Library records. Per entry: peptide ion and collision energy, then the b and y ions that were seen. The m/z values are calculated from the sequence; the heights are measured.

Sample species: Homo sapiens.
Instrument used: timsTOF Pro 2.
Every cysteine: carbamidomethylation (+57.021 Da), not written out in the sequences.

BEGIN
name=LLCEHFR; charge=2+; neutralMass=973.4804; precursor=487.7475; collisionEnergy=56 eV
Peak m/z | abundance | assignment
--- | --- | ---
175.119 | 25.2 | y1
322.187 | 36.9 | y2
459.246 | 24.8 | y3
588.289 | 53.3 | y4
748.320 | 100.0 | y5
861.404 | 15.7 | y6
END

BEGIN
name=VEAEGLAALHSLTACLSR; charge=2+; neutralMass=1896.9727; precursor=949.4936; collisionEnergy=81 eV
Peak m/z | abundance | assignment
--- | --- | ---
229.118 | 75.9 | b2
429.198 | 44.6 | b4
599.304 | 100.0 | b6
820.435 | 71.1 | y7
854.462 | 31.3 | b9
907.467 | 73.5 | y8
991.521 | 59.0 | b10
1044.526 | 10.8 | y9
1078.553 | 32.5 | b11
1157.609 | 72.3 | y10
1228.647 | 21.7 | y11
1299.684 | 30.1 | y12
1469.789 | 49.4 | y14
1523.752 | 26.5 | b15
END

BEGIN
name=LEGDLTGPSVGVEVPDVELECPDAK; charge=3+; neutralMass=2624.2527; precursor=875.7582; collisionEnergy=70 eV
Peak m/z | abundance | assignment
--- | --- | ---
218.150 | 16.2 | y2
243.134 | 31.7 | b2
300.155 | 12.8 | b3
333.177 | 28.3 | y3
415.182 | 65.2 | b4
430.230 | 100.0 | y4
481.218 | 9.0 | y8++
528.266 | 8.8 | b5
590.260 | 62.0 | y5
629.314 | 10.1 | b6
636.792 | 54.4 | y11++
686.327 | 44.7 | y12++
686.336 | 12.6 | b7
719.303 | 43.1 | y6
783.388 | 10.6 | b8
800.382 | 7.4 | y14++
832.387 | 45.6 | y7
870.420 | 12.1 | b9
961.430 | 33.0 | y8
969.489 | 16.4 | b10
970.469 | 10.6 | y18++
1026.510 | 18.7 | b11
1049.504 | 6.5 | y20++
1060.498 | 17.3 | y9
1125.579 | 21.1 | b12
1175.525 | 16.6 | y10
1254.621 | 40.9 | b13
1256.592 | 12.4 | y24++
1272.578 | 62.7 | y11
1353.690 | 33.3 | b14
1371.646 | 6.7 | y12
1500.689 | 7.0 | y13
1565.769 | 4.9 | b16
1656.779 | 4.5 | y15
1664.838 | 2.5 | b17
END

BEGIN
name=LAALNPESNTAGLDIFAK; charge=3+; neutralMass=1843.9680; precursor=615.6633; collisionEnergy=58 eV
Peak m/z | abundance | assignment
--- | --- | ---
185.128 | 58.2 | b2
218.150 | 57.0 | y2
256.166 | 69.8 | b3
365.218 | 82.0 | y3
369.250 | 40.1 | b4
468.263 | 36.6 | y9++
478.302 | 100.0 | y4
483.293 | 58.2 | b5
580.345 | 43.0 | b6
593.329 | 49.4 | y5
681.849 | 69.2 | y13++
706.413 | 35.5 | y6
763.435 | 34.9 | y7
796.420 | 32.6 | b8
834.472 | 33.7 | y8
910.463 | 30.2 | b9
935.520 | 51.2 | y9
1049.563 | 28.5 | y10
1136.595 | 15.7 | y11
END

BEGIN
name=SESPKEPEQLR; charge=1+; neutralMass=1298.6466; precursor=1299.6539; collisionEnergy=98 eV
Peak m/z | abundance | assignment
--- | --- | ---
217.082 | 3.9 | b2
288.203 | 2.8 | y2
304.114 | 18.6 | b3
401.167 | 2.4 | b4
416.262 | 24.8 | y3
529.262 | 2.9 | b5
545.304 | 6.4 | y4
642.357 | 100.0 | y5
658.304 | 29.5 | b6
755.357 | 2.1 | b7
771.400 | 4.1 | y6
884.400 | 2.2 | b8
899.495 | 3.3 | y7
996.547 | 5.9 | y8
1012.458 | 2.3 | b9
1083.579 | 4.5 | y9
1125.542 | 2.9 | b10
1212.622 | 3.3 | y10
END

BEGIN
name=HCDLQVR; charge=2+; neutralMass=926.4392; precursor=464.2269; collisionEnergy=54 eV
Peak m/z | abundance | assignment
--- | --- | ---
175.119 | 25.0 | y1
274.187 | 16.4 | y2
298.097 | 16.6 | b2
402.246 | 13.7 | y3
413.124 | 33.8 | b3
515.330 | 100.0 | y4
526.208 | 15.0 | b4
630.357 | 20.3 | y5
654.266 | 10.0 | b5
790.388 | 57.2 | y6
END

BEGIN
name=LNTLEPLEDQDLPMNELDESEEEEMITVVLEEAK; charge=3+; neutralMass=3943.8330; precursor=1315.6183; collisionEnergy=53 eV
Peak m/z | abundance | assignment
--- | --- | ---
571.309 | 39.0 | b5
631.339 | 83.1 | y11++
668.361 | 100.0 | b6
688.388 | 39.0 | y6
781.445 | 96.6 | b7
888.504 | 79.6 | y8
990.454 | 76.3 | y17++
1001.588 | 67.8 | y9
1132.628 | 59.3 | y10
1381.685 | 15.3 | b12
1390.713 | 15.3 | y12
1519.756 | 37.3 | y13
1648.799 | 62.7 | y14
END

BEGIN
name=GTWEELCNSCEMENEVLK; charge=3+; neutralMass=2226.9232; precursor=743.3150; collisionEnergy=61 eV
Peak m/z | abundance | assignment
--- | --- | ---
260.197 | 57.6 | y2
345.156 | 28.6 | b3
359.265 | 82.3 | y3
474.198 | 36.0 | b4
488.308 | 39.9 | y4
576.257 | 22.2 | y9++
602.351 | 96.5 | y5
603.241 | 38.9 | b5
716.325 | 42.8 | b6
731.393 | 98.5 | y6
862.434 | 83.7 | y7
876.356 | 21.7 | b7
991.477 | 100.0 | y8
1077.431 | 20.7 | b9
1151.507 | 41.4 | y9
1238.539 | 22.7 | y10
1352.582 | 24.1 | y11
1512.613 | 17.2 | y12
1625.697 | 17.2 | y13
END

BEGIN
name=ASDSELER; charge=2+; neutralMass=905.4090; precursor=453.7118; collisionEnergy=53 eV
Peak m/z | abundance | assignment
--- | --- | ---
175.119 | 49.4 | y1
274.103 | 36.4 | b3
304.162 | 27.8 | y2
417.246 | 100.0 | y3
546.288 | 69.8 | y4
633.320 | 49.4 | y5
748.347 | 42.0 | y6
835.379 | 50.0 | y7
END

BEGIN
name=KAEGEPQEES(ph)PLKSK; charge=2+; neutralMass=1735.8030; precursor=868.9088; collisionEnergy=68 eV
Peak m/z | abundance | assignment
--- | --- | ---
234.145 | 56.1 | y2
329.182 | 29.3 | b3
362.240 | 33.6 | y3
386.203 | 66.4 | b4
475.324 | 56.1 | y4
515.246 | 83.6 | b5
572.377 | 56.9 | y5
612.299 | 30.2 | b6
739.375 | 56.1 | y6
740.357 | 21.6 | b7
868.418 | 17.2 | y7
869.400 | 100.0 | b8
998.443 | 7.8 | b9
1222.572 | 20.7 | y10
1375.578 | 22.4 | b12
1408.636 | 57.8 | y12
1608.715 | 38.8 | y14
END

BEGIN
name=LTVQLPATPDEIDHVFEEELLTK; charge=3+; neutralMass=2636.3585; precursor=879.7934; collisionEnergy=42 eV
Peak m/z | abundance | assignment
--- | --- | ---
147.113 | 100.0 | y1
215.139 | 11.0 | b2
361.245 | 19.8 | y3
442.266 | 85.7 | b4
474.329 | 94.5 | y4
555.350 | 81.3 | b5
603.371 | 63.7 | y5
801.406 | 83.5 | y13++
1107.593 | 24.2 | y9
1244.652 | 25.3 | y10
1359.679 | 83.5 | y11
END

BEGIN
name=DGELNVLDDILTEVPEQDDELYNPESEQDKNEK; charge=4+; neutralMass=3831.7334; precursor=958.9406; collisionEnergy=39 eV
Peak m/z | abundance | assignment
--- | --- | ---
173.056 | 90.5 | b2
390.198 | 38.9 | y3
415.182 | 81.1 | b4
529.225 | 67.4 | b5
628.294 | 49.5 | b6
659.299 | 69.5 | y11++
741.378 | 83.2 | b7
761.379 | 75.8 | y6
856.405 | 23.2 | b8
971.432 | 64.2 | b9
977.453 | 48.4 | y8
1084.516 | 66.3 | b10
1197.600 | 38.9 | b11
1203.533 | 67.4 | y20++
1203.549 | 34.7 | y10
1317.592 | 100.0 | y11
1318.578 | 23.2 | y22++
1952.836 | 42.1 | y16
END